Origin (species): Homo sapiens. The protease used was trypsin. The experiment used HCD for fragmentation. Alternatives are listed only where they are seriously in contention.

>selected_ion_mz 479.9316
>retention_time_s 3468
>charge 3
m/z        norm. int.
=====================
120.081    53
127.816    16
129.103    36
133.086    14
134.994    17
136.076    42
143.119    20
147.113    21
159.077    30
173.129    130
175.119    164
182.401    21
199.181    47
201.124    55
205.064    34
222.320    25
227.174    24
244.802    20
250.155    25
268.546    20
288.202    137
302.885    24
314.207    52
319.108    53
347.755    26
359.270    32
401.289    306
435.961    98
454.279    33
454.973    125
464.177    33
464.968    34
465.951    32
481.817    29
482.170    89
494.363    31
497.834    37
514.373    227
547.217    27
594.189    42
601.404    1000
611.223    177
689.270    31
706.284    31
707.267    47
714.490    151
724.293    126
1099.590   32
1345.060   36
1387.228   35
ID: M[Oxidation]GNYELISLLLR, high, 99%
Modified residues: oxidation on M1
Monoisotopic mass: 1436.7697 Da
Precursor mass error: +2.2 ppm
Intensity explained: 76%
Measured neutral mass: 1436.773 Da
Stretches of unproven order: M1-G2
Explained peaks: imm. Y 136.076; int. IS-CO 173.129; y_1 175.119; int. LI-CO 199.181; int. IS 201.124; b_2 205.064; int. LI 227.174; y_2 288.202; int. LIS 314.207; b_3 319.108; y_3 401.289; int. GNYE 464.177; b_4 482.170; y_4 514.373; b_5-CH4SO 547.217; b_5-NH3 594.189; y_5 601.404; b_5 611.223; b_6-H2O 706.284; b_6-NH3 707.267; y_6 714.490; b_6 724.293